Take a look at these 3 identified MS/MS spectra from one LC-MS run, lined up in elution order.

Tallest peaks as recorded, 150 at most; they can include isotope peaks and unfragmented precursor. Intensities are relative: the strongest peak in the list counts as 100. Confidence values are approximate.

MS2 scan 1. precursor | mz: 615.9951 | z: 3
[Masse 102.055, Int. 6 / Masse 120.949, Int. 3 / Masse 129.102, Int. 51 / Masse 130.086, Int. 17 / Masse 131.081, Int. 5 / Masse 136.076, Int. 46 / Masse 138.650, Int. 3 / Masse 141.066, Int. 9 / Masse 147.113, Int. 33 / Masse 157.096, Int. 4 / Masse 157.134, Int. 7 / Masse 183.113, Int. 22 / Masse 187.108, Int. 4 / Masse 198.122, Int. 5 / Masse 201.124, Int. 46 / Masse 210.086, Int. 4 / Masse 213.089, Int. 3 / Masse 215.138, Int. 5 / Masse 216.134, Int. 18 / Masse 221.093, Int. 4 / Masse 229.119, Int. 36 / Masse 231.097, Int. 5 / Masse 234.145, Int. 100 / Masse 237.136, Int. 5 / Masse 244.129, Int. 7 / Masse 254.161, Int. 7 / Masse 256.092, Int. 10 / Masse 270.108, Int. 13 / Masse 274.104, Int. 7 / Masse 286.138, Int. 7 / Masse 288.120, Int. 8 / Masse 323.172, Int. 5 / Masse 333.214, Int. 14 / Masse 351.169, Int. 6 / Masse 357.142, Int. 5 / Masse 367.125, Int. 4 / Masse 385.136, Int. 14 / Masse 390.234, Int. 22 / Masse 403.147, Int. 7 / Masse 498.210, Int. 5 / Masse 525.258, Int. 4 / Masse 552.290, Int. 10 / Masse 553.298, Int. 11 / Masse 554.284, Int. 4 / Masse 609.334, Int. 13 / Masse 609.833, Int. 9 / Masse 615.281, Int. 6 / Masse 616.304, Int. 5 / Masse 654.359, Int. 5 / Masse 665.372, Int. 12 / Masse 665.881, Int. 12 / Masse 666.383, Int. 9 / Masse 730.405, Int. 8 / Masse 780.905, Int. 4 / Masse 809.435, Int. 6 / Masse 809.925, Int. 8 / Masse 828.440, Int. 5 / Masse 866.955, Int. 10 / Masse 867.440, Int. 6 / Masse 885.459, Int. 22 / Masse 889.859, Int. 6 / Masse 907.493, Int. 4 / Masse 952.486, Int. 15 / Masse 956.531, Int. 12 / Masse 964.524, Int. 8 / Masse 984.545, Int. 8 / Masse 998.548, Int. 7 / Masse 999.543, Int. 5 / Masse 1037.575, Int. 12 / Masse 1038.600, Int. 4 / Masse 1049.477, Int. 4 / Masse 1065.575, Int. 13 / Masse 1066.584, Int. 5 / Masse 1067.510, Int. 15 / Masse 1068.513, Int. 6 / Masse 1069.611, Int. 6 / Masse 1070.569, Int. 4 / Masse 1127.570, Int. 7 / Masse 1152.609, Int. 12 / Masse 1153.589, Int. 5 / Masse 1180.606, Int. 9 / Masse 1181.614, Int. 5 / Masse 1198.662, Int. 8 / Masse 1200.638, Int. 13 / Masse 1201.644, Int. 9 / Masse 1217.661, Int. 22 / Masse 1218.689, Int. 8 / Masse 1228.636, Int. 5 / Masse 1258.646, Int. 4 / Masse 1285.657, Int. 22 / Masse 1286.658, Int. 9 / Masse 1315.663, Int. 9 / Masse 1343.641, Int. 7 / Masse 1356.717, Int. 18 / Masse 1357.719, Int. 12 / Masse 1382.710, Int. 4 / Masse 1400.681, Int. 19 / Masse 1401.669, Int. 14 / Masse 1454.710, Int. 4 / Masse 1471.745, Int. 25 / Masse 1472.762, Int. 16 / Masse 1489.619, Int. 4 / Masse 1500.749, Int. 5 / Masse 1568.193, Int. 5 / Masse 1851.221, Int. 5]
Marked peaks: 102.055 = imm(E), 129.102 = y1-H2O, 130.086 = y1-NH3, 136.076 = imm(Y), 147.113 = y1, 157.096 = int(GV), 187.108 = y4-NH3++, 201.124 = a2, 213.089 = int(TE-H2O), 216.134 = y2-H2O, 221.093 = int(YG), 229.119 = b2, 231.097 = int(TE), 234.145 = y2, 244.129 = int(GVS), 254.161 = int(PR), 256.092 = int(DGT-H2O), 270.108 = int(GTE-H2O), 274.104 = int(DGT), 286.138 = b3, 288.120 = int(GTE), 333.214 = y3, 390.234 = y4, 403.147 = int(DGTE), 552.290 = y10-NH3++, 553.298 = y5, 609.334 = y11++, 609.833 = y11++ isotope, 665.372 = int(PRPSNL), 730.405 = y13++, 809.435 = y15++, 866.955 = y16++, 964.524 = y9, 1152.609 = a11, 1180.606 = b11, 1181.614 = b11 isotope, 1200.638 = y11-NH3, 1201.644 = y11-NH3 isotope, 1217.661 = y11
Matches:
#1 LDGTELPRPSNLYGVSK - 99%

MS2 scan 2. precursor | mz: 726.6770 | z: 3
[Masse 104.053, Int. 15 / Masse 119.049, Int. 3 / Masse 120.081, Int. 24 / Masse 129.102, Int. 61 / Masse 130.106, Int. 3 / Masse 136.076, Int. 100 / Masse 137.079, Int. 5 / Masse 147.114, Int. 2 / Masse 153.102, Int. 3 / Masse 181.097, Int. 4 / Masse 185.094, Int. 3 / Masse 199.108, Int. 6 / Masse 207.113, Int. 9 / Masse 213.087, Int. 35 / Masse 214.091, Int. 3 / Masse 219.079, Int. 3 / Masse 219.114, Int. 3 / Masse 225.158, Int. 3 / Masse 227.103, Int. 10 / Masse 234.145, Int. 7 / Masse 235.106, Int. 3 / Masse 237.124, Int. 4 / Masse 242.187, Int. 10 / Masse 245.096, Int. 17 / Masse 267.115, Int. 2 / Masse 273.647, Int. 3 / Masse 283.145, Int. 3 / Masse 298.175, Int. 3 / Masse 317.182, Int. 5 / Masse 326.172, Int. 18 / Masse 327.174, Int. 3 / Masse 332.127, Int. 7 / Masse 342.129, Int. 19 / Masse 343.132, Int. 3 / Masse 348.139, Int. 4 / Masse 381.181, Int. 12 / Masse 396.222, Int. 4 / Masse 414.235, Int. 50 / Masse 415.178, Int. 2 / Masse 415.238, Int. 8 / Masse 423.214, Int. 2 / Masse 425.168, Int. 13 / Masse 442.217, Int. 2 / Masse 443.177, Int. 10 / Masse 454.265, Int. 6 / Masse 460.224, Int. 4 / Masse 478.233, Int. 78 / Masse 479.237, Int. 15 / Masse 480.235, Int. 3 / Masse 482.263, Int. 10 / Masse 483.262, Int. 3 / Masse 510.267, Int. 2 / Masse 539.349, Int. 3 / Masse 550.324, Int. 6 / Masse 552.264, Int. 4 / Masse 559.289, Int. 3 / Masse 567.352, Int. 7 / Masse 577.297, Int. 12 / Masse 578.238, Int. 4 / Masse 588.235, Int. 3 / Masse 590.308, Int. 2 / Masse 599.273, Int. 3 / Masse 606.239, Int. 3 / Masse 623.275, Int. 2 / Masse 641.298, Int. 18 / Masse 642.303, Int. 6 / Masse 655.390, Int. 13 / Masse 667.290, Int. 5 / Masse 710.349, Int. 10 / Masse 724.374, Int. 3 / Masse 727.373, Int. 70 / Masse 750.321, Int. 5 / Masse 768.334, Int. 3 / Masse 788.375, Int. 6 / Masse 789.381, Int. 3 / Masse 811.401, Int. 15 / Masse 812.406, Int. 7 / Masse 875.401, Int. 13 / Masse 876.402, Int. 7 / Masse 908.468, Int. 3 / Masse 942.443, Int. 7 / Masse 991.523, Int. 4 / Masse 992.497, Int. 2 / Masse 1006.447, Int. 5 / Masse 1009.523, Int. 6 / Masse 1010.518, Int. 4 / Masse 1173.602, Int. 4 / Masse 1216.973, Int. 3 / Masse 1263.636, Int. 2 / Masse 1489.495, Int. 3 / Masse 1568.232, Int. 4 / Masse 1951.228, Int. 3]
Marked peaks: 104.053 = imm(M), 120.081 = imm(F), 129.102 = y1-H2O, 130.106 = y1-H2O isotope, 136.076 = imm(Y), 137.079 = imm(Y) isotope, 147.114 = y1, 185.094 = int(PD-CO), 199.108 = int(PE-CO), 213.087 = int(PD), 214.091 = int(PD) isotope, 219.079 = int(MS), 225.158 = b2-NH3, 227.103 = int(PE), 234.145 = y2, 242.187 = b2, 245.096 = int(PM(ox)), 317.182 = y3-CH4SO, 326.172 = int(PDI), 327.174 = int(PDI) isotope, 332.127 = int(PM(ox)S), 342.129 = int(PED), 343.132 = int(PED) isotope, 381.181 = y3, 414.235 = y4-CH4SO, 415.238 = y4-CH4SO isotope, 443.177 = int(PEDT), 454.265 = b4, 460.224 = y4-H2O, 478.233 = y4, 479.237 = y4 isotope, 550.324 = b5-NH3, 552.264 = int(PDIPE), 567.352 = b5, 577.297 = y5-CH4SO, 606.239 = int(PEDTY), 641.298 = y5, 642.303 = y5 isotope, 788.375 = y6, 789.381 = y6 isotope, 811.401 = y7-CH4SO, 812.406 = y7-CH4SO isotope, 875.401 = y7, 876.402 = y7 isotope, 908.468 = b8, 942.443 = y8-CH4SO, 991.523 = b9-H2O, 992.497 = b9-NH3, 1006.447 = y8, 1009.523 = b9, 1010.518 = b9 isotope
Matches:
#1 LKPDIPEDTYMSFYPM(ox)SK - 99%

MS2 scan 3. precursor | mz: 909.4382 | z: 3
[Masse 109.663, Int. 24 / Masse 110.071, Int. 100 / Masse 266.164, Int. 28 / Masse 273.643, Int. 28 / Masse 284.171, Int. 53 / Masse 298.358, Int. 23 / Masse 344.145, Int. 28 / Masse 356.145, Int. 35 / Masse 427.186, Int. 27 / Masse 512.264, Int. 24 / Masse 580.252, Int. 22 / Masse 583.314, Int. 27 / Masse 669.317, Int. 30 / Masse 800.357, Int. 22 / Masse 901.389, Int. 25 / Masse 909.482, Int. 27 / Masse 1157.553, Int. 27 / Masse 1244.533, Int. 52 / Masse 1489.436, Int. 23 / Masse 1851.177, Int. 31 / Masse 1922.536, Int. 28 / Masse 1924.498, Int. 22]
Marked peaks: 110.071 = imm(H), 266.164 = y2-H2O, 284.171 = y2, 344.145 = int(LDD), 356.145 = int(PEE), 427.186 = b4, 583.314 = y5, 669.317 = b6, 800.357 = b7, 901.389 = b8, 1157.553 = y10, 1244.533 = b11
Matches:
#1 APEEIEMTLDDLVLTTDQEGEIHK - 90%

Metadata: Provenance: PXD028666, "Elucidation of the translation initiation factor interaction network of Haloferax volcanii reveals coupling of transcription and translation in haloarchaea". This one is from Haloferax volcanii. The study maps the protein-protein interaction network of archaeal translation initiation factors and RNA polymerase subunits in Haloferax volcanii. N-terminally His6-tagged baits were overproduced in deletion or wild-type strains, affinity isolated under high salt, and co-isolated proteins identified by LC-MS/MS, with DHFR-overproducing and empty-vector strains as negative controls, in three biological replicates. Experimental condition: material: cytoplasmic extract, nickel affinity eluate; extract: His6-tag co-affinity isolation, tryptic digest. Proteins were digested with trypsin. Fragmentation: HCD; instrument: LTQ Orbitrap Velos.